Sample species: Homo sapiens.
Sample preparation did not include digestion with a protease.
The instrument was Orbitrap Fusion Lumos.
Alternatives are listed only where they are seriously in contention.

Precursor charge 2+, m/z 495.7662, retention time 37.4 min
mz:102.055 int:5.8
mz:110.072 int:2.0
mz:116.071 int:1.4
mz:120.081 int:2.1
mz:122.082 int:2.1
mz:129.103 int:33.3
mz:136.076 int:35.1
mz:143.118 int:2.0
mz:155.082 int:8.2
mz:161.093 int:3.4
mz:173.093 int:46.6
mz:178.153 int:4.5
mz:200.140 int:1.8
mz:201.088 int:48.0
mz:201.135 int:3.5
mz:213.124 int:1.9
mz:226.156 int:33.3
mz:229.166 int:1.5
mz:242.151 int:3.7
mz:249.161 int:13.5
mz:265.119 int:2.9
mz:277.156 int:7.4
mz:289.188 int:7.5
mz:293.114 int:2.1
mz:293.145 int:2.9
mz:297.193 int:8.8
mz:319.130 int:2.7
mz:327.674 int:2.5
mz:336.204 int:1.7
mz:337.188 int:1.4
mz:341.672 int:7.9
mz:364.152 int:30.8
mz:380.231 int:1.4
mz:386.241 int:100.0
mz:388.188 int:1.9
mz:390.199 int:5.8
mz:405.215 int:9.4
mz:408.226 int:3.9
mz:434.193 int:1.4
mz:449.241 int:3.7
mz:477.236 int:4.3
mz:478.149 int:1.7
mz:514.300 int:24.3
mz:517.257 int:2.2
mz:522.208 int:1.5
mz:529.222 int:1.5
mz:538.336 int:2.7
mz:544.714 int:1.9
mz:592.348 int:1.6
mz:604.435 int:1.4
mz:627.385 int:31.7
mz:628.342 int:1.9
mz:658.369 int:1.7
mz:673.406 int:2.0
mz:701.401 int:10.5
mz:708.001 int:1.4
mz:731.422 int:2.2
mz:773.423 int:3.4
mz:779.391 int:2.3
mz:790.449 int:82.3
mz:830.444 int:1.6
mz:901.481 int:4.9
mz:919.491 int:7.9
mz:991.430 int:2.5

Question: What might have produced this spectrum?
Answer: AEYLQPKAA
Reliability: very high

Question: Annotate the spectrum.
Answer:
- 161.093: y2
- 289.188: y3
- 386.241: y4
- 514.300: y5
- 627.385: y6
- 790.449: y7
- 919.491: y8
- 201.088: b2
- 364.152: b3
- 477.236: b4
- 830.444: b7
- 901.481: b8
- 773.423: y7-NH3
- 173.093: a2
- 449.241: a4
- 200.140: internal KA
- 226.156: internal PK
- 242.151: internal LQ
- 249.161: internal YL-CO
- 265.119: internal EY-CO
- 277.156: internal YL
- 293.114: internal EY
- 297.193: internal PKA
- 405.215: internal YLQ
- 102.055: immonium E
- 136.076: immonium Y

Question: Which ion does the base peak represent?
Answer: The peak at m/z 386.241 is the ion y4, which here means the last 4 residues (PKAA), charge 1+.

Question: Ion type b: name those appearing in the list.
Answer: b2, b3, b4, b7 and b8.